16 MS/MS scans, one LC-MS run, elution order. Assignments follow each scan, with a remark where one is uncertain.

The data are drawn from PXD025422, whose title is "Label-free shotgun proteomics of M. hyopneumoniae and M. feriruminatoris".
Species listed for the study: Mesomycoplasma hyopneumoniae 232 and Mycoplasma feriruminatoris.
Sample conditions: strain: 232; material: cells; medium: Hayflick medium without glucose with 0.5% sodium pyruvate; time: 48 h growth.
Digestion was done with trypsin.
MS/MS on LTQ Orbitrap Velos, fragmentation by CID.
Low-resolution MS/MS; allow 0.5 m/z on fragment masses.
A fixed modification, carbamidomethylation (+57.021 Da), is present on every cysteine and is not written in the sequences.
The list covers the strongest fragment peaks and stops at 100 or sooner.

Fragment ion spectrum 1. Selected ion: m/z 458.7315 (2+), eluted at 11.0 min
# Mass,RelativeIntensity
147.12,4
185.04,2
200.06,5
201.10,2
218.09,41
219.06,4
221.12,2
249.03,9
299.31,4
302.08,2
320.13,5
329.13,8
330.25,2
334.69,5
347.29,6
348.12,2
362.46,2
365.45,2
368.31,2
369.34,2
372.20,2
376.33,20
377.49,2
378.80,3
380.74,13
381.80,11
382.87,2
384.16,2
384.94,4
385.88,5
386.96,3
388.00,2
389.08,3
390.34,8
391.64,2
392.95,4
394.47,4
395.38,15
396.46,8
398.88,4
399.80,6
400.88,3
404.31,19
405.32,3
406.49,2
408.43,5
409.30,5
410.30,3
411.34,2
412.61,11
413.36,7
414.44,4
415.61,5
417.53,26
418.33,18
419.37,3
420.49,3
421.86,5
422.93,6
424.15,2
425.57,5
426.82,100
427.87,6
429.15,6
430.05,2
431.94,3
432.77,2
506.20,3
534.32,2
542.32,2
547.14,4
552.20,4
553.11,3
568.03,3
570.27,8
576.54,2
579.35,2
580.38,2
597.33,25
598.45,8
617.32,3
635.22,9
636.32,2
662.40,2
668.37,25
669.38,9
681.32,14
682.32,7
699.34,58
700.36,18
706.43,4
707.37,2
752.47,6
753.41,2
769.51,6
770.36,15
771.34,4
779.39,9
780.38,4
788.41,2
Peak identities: 147.12 y(1); 218.09 y(2); 249.03 b(2); 302.08 b(3)-H2O; 320.13 b(3); 329.13 y(3)-H2O; 347.29 y(3); 376.33 y(7)-H2O++; 570.27 b(5); 597.33 y(5); 598.45 y(5) isotope; 668.37 y(6); 669.38 y(6) isotope; 681.32 b(6)-H2O; 682.32 b(6)-H2O isotope; 699.34 b(6); 700.36 b(6) isotope; 769.51 y(7); 770.36 b(7); 771.34 b(7) isotope
Putative peptide: M[Oxidation]TAHIEAK
Match confidence: fairly confident, 85%
Runners-up: anything else [doubtful, 15%]

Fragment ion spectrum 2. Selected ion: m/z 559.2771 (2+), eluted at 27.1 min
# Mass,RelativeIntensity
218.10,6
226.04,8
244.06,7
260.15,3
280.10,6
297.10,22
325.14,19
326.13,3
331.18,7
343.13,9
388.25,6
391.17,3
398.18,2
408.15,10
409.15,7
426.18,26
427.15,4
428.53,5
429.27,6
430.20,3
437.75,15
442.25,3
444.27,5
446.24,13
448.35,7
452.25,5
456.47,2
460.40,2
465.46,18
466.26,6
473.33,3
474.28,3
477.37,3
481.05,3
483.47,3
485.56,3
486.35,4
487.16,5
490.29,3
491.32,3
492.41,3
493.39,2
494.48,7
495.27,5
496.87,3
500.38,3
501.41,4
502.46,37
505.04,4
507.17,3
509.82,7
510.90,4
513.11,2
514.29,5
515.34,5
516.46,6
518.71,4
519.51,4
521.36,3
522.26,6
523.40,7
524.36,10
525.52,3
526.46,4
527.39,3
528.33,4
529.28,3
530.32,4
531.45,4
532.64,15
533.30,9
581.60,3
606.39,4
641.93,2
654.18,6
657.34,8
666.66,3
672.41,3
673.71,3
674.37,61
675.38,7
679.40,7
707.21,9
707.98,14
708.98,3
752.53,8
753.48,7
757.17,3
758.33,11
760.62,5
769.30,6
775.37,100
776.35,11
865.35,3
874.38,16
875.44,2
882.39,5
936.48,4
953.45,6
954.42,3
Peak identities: 218.10 y(2); 226.04 b(2)-H2O; 244.06 b(2); 325.14 b(3)-H2O; 331.18 y(3); 343.13 b(3); 426.18 b(4)-H2O; 437.75 y(8)++; 444.27 b(4); 446.24 y(4); 657.34 y(6)-NH3; 674.37 y(6); 675.38 y(6) isotope; 758.33 y(7)-NH3; 769.30 b(7)-H2O; 775.37 y(7); 776.35 y(7) isotope; 874.38 y(8); 875.44 y(8) isotope; 882.39 b(8)-H2O; 953.45 b(9)-H2O
Putative peptide: ENVTNNDLAK
Match confidence: fairly confident, 95%

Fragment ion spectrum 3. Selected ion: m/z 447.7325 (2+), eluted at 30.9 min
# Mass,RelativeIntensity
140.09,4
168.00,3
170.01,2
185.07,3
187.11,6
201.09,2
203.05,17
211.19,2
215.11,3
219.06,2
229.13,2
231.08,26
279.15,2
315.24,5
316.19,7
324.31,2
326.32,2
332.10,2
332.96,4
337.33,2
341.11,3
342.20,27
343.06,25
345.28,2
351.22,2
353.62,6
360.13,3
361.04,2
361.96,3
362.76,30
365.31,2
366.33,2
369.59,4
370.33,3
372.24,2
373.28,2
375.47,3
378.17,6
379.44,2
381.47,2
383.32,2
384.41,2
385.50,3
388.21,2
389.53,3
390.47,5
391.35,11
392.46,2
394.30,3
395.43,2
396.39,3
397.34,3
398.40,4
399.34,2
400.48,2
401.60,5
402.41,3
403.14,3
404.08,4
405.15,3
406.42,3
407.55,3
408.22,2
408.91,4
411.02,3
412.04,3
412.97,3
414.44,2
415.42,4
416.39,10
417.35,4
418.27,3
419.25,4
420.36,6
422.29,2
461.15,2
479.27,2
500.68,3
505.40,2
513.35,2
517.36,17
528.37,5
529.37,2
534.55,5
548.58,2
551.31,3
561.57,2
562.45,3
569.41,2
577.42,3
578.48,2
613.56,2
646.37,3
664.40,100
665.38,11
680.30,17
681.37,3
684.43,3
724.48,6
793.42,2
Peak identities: 203.05 a(2); 231.08 b(2); 315.24 y(3); 378.17 b(3); 416.39 y(4); 479.27 b(4); 517.36 y(5); 646.37 y(6)-H2O; 664.40 y(6); 665.38 y(6) isotope; 793.42 y(7)
Putative peptide: TEFTTPAK
Match confidence: leaning, 80%
Runners-up: anything else [doubtful, 20%]

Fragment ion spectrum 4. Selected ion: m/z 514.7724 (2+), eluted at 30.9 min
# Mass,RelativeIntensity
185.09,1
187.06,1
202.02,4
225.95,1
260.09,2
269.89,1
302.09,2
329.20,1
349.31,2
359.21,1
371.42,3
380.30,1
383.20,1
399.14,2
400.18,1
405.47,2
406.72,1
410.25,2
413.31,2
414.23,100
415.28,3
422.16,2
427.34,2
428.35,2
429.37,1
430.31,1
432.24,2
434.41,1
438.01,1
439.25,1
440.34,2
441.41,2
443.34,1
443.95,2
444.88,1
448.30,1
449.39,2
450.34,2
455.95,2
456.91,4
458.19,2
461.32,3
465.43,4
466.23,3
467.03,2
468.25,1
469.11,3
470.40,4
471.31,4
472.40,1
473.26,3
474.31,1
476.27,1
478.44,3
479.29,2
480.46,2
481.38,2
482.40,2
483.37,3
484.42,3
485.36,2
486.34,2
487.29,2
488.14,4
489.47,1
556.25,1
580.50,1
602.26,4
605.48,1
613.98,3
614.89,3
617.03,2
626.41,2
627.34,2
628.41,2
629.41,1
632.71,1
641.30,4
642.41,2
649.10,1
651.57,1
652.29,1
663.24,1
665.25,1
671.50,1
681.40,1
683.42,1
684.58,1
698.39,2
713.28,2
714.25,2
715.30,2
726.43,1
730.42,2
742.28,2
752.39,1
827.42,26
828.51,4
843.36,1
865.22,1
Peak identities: 202.02 b(2); 260.09 y(2); 414.23 y(7)++; 473.26 y(4); 474.31 y(4) isotope; 602.26 y(5); 713.28 y(6)-NH3; 730.42 y(6); 827.42 y(7); 828.51 y(7) isotope
Putative peptide: SNPQENVLK
Match confidence: fairly confident, 95%

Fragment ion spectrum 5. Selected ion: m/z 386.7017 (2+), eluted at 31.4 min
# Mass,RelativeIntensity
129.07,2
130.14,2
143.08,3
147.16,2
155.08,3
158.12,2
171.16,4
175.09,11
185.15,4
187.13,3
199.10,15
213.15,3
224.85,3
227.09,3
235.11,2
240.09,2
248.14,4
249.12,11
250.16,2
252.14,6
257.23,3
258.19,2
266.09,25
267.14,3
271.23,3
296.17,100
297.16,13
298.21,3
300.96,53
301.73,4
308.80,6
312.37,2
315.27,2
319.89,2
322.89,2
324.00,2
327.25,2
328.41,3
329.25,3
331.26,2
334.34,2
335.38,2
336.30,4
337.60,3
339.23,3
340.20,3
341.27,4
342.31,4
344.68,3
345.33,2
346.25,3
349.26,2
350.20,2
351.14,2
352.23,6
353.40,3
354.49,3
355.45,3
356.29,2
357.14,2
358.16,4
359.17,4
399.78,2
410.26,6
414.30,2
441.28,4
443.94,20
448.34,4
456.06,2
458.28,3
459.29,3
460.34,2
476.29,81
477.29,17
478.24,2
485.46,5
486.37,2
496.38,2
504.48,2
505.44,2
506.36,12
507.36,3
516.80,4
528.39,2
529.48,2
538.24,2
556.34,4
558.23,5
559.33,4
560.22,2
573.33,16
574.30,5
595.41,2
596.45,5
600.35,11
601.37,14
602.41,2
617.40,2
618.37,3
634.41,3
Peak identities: none
Putative peptide: not identified

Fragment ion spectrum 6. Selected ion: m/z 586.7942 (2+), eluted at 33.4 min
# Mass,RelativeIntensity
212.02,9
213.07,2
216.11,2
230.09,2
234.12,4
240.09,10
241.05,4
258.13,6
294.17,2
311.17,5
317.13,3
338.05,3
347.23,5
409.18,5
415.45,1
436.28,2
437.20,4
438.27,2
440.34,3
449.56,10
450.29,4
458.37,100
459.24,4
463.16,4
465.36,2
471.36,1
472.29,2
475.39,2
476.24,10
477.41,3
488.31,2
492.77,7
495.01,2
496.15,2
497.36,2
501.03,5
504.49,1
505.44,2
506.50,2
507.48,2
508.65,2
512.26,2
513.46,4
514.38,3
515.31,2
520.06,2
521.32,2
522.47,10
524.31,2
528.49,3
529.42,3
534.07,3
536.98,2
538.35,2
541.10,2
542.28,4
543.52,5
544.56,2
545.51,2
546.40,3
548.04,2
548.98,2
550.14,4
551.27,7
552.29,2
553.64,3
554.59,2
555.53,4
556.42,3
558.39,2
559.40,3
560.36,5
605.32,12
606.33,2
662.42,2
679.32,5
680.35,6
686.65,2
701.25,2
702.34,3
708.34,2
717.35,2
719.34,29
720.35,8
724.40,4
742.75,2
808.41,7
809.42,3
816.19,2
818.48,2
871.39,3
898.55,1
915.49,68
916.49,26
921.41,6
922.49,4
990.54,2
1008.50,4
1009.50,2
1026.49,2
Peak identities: none
Putative peptide: not identified

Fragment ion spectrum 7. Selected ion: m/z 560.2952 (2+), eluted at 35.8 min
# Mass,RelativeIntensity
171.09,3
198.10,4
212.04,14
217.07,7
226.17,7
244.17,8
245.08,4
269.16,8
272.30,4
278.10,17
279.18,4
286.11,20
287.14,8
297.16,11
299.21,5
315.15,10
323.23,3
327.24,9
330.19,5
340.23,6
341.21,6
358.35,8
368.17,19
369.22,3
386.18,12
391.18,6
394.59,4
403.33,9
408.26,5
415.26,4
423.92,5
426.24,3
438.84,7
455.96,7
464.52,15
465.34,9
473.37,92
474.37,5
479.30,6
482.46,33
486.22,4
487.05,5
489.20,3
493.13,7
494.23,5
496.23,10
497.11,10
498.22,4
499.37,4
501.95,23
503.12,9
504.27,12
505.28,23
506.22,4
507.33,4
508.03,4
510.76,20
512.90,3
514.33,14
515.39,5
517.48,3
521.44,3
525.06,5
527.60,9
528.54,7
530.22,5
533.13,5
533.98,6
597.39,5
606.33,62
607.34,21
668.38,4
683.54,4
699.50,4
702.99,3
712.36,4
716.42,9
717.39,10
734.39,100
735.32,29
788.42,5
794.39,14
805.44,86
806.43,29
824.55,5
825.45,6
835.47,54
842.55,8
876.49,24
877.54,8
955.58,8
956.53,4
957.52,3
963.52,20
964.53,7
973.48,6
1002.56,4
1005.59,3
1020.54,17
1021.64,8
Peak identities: 226.17 b(3)-H2O; 244.17 b(3); 278.10 y(2); 297.16 b(4)-H2O; 315.15 b(4); 368.17 b(5)-H2O; 369.22 b(5)-H2O isotope; 386.18 b(5); 391.18 y(3); 403.33 y(7)++; 473.37 y(9)-H2O++; 482.46 y(9)++; 496.23 b(6)-H2O; 505.28 y(4); 506.22 y(4) isotope; 510.76 y(10)++; 514.33 b(6); 515.39 b(6) isotope; 597.39 b(7)-H2O; 606.33 y(5); 607.34 y(5) isotope; 712.36 b(8)-NH3; 716.42 y(6)-H2O; 717.39 y(6)-NH3; 734.39 y(6); 735.32 y(6) isotope; 788.42 y(7)-NH3; 805.44 y(7); 806.43 y(7) isotope; 825.45 b(9)-NH3; 842.55 b(9); 876.49 y(8); 877.54 y(8) isotope; 963.52 y(9); 964.53 y(9) isotope; 973.48 b(10); 1002.56 y(10)-H2O; 1020.54 y(10); 1021.64 y(10) isotope
Putative peptide: VGSAAQTNLMK
Match confidence: confident, 99%

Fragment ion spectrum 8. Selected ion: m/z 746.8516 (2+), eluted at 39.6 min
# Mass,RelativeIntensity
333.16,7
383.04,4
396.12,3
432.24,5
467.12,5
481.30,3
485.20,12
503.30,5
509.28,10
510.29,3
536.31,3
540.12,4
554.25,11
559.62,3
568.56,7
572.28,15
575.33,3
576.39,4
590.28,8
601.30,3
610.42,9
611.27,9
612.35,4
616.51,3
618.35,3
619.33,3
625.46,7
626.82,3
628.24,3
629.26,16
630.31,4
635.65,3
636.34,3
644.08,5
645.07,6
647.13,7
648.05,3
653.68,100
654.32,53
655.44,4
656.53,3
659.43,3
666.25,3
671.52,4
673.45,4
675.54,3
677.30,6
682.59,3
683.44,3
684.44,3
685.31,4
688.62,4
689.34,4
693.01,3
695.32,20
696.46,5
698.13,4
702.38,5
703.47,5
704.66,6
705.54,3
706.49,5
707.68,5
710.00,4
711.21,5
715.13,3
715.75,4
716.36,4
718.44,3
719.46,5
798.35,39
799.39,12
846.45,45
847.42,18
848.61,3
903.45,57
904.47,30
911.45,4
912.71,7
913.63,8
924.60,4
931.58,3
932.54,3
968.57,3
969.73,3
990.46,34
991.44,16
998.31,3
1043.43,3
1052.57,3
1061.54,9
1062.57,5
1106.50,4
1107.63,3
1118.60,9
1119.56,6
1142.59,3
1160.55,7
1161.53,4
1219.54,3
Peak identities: none
Putative peptide: no reliable match

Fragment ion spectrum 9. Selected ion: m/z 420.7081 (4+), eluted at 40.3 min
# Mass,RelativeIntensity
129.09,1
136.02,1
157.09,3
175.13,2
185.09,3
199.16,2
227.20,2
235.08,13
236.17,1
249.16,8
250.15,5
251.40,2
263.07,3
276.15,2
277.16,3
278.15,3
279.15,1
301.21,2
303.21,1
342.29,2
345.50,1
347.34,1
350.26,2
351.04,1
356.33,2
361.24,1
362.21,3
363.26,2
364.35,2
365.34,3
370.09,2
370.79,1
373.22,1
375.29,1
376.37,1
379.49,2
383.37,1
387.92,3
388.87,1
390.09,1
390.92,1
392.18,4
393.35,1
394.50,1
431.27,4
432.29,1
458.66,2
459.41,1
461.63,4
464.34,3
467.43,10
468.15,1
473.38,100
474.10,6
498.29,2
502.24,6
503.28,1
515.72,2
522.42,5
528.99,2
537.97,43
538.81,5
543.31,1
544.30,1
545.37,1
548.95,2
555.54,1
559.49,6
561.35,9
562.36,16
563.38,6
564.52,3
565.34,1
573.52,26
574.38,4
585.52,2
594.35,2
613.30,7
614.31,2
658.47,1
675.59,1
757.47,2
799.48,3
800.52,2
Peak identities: none
Putative peptide: no reliable match

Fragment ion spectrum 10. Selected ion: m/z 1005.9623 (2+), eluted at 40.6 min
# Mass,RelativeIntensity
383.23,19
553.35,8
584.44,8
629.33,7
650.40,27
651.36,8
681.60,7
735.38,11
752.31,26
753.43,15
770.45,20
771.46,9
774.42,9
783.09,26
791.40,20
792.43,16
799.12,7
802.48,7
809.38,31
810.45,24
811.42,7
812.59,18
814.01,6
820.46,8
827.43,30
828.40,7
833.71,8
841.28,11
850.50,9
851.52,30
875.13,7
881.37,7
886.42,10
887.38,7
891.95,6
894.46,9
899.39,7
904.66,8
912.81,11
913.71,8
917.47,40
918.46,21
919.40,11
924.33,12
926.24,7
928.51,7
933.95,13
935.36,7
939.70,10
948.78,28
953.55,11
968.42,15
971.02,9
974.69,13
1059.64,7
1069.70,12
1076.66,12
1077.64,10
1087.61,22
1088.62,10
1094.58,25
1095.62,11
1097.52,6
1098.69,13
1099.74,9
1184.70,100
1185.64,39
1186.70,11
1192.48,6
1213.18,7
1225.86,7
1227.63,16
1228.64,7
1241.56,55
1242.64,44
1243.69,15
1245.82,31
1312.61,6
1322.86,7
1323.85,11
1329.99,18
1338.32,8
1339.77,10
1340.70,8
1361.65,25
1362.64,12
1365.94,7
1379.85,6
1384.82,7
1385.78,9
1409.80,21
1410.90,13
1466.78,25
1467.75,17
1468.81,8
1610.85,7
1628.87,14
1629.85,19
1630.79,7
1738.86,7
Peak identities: none
Putative peptide: none found

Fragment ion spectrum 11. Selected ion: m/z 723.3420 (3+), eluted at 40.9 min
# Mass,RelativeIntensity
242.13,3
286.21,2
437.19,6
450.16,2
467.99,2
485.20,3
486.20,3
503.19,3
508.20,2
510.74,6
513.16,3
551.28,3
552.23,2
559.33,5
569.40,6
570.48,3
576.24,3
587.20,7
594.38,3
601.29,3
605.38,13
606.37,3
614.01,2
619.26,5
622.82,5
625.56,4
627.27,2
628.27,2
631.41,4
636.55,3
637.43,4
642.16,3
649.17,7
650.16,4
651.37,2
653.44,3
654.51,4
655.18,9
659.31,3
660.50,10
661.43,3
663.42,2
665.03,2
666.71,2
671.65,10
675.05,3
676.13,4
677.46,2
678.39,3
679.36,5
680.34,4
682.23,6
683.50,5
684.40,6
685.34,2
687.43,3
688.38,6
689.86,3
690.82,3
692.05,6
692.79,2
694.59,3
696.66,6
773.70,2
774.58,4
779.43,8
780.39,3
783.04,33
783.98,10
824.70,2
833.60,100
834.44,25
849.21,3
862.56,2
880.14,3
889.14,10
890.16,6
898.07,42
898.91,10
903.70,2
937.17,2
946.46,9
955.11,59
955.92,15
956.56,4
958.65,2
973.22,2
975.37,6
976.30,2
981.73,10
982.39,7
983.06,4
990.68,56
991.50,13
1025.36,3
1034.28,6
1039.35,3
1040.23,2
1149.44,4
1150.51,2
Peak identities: 503.19 b(5); 605.38 y(10)++; 783.04 y(13)++; 833.60 y(14)++; 889.14 y(15)-H2O++; 898.07 y(15)++; 955.11 y(16)++; 981.73 y(17)-H2O++; 990.68 y(17)++
Putative peptide: TSANETEPEAYRNENLTTK
Match confidence: confident, 98%

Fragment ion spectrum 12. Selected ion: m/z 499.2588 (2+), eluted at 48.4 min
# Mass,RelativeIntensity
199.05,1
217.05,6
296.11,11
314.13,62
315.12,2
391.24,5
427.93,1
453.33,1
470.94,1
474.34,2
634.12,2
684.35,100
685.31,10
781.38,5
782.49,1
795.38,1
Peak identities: none
Putative peptide: none found

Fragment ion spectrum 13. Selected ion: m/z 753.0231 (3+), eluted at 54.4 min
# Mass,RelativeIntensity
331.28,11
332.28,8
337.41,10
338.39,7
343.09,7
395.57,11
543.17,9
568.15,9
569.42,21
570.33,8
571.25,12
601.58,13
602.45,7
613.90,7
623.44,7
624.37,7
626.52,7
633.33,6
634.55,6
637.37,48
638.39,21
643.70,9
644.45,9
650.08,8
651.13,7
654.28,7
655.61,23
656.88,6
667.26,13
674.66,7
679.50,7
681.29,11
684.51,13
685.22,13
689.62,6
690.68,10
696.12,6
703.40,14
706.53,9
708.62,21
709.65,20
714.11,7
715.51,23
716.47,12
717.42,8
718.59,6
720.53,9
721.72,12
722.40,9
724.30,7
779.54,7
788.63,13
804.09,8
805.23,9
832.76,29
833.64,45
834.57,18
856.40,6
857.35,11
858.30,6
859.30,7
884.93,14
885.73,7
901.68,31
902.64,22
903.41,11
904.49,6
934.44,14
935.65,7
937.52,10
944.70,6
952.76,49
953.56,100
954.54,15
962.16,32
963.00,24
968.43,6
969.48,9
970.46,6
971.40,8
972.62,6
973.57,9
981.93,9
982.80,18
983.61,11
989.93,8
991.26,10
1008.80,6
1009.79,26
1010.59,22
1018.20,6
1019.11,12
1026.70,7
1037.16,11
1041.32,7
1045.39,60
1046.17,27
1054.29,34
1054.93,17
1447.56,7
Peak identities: none
Putative peptide: no reliable match

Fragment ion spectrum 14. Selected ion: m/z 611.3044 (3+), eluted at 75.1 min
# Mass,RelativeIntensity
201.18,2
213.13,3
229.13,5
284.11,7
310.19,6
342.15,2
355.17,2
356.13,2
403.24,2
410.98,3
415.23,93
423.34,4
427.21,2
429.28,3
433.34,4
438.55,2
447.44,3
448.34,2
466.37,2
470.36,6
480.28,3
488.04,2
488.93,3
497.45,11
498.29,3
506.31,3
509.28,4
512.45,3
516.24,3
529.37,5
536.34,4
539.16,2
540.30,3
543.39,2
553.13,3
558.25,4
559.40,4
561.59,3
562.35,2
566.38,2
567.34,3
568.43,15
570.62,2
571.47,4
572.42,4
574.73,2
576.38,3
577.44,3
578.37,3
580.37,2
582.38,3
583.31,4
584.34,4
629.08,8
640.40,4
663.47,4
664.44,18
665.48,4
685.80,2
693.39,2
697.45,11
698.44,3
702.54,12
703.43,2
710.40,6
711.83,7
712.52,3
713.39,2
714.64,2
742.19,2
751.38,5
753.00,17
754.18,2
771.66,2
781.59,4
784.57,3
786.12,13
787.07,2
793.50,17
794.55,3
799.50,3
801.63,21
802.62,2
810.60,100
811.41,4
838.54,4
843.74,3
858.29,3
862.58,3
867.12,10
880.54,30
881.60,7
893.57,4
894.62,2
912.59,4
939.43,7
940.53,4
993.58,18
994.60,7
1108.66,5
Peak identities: none
Putative peptide: none found

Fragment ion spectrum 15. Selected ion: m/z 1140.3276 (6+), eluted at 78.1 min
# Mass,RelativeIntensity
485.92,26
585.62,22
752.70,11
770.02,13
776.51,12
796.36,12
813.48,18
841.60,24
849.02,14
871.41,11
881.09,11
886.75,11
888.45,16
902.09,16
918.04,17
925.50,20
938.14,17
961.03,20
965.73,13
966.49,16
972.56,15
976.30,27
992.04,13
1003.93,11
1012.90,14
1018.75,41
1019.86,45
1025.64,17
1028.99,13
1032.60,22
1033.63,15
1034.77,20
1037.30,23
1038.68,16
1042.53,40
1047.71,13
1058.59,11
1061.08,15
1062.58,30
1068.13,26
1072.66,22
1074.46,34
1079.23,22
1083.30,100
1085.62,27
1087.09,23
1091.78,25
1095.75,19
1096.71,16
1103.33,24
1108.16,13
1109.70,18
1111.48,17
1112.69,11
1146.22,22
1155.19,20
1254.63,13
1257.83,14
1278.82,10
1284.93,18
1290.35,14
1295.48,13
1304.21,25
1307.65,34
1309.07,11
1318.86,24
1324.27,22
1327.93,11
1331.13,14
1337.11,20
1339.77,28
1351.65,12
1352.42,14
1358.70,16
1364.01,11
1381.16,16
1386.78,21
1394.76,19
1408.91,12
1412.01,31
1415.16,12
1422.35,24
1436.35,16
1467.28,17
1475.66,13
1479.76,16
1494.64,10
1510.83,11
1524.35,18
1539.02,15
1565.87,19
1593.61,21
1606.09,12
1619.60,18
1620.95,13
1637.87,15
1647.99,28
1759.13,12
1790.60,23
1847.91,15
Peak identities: none
Putative peptide: no peptide assigned

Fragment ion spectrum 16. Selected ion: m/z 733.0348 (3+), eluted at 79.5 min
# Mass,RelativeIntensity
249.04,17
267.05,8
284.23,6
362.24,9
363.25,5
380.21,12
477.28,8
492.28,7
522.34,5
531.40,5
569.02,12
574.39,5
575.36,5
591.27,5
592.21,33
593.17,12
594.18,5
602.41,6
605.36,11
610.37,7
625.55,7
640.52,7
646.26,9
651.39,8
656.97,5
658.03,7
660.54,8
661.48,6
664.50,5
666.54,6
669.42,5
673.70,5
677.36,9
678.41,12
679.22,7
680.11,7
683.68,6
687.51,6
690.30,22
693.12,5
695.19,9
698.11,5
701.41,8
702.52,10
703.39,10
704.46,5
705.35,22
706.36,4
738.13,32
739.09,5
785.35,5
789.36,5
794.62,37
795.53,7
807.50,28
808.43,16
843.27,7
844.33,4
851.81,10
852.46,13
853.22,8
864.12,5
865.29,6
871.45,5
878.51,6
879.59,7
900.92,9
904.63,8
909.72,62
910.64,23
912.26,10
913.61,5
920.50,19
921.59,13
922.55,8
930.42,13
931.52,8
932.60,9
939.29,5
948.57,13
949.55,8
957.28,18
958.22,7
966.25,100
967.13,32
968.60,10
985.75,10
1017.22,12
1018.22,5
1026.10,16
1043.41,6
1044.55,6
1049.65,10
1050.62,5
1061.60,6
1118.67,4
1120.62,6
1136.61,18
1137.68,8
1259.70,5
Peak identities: none
Putative peptide: unknown